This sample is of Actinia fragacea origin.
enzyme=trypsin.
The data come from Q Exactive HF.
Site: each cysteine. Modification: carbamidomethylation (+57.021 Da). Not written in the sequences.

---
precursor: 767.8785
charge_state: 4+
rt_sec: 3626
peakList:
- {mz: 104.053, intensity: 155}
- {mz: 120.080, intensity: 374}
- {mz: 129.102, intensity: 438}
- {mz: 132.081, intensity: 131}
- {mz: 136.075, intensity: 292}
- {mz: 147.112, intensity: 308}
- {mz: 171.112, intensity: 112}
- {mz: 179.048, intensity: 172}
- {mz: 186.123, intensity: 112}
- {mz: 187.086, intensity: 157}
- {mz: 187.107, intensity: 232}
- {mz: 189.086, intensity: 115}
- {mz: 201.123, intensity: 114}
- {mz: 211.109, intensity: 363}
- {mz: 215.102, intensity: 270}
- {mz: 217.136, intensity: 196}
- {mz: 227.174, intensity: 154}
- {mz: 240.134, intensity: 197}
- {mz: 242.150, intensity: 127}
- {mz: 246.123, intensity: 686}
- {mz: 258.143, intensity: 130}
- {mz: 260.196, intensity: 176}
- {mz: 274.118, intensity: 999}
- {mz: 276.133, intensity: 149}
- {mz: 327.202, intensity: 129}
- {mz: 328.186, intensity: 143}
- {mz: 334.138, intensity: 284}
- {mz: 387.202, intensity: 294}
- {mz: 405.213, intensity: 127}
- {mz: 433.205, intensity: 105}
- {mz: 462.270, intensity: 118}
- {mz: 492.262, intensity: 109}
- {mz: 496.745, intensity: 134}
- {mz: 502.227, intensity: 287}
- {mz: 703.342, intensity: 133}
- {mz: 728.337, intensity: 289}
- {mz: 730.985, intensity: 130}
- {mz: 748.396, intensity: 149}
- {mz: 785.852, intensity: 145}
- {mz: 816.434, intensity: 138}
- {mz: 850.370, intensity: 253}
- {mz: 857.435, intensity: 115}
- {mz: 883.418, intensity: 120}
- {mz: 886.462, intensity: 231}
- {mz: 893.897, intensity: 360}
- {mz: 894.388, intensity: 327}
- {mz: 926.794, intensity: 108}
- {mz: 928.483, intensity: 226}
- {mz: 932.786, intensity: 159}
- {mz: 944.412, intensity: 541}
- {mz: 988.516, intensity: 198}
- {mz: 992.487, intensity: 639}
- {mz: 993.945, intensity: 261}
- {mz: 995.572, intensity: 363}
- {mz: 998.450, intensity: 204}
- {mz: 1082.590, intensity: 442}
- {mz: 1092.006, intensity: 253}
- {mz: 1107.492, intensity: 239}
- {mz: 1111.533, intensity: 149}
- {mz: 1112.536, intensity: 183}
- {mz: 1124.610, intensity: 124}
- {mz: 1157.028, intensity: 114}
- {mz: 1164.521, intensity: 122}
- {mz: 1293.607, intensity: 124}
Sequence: SWLLEKEPVVTSEDYGKDEDSAQAMLK
Estimated probability: 0.99
Modifications: none | Theoretical neutral mass: 3067.4696 Da | Precursor error: +5.0 ppm | Share of listed intensity explained: 52% | Cleavages seen: 16 of 26 | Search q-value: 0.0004 | Protein: Spectrin alpha chain, non-erythrocytic 1-like (LOC116308157, A0A6P8J9G7) | Observed mass: 3067.485 Da | Order not fixed by the main ion series: S1-W2, L4-E7, Y15-K17, E19-D20, S21-Q23, A24-M25
Marked peaks: 104.053 = immonium M, 129.102 = y1-H2O, 136.075 = immonium Y, 147.112 = y1, 186.123 = int GK, 189.086 = int TS, 201.123 = int VT, 227.174 = int LL, 240.134 = int EK-H2O, 246.123 = a2, 258.143 = int EK, 260.196 = y2, 274.118 = b2, 387.202 = b3, 462.270 = y4, 492.262 = b8 2+, 496.745 = y9 2+, 728.337 = y13 2+, 748.396 = y7, 785.852 = y14 2+, 850.370 = y15 2+, 886.462 = b7, 893.897 = y16 2+, 944.412 = y17 2+, 993.945 = y18 2+, 1082.590 = b9, 1092.006 = y20 2+, 1107.492 = y10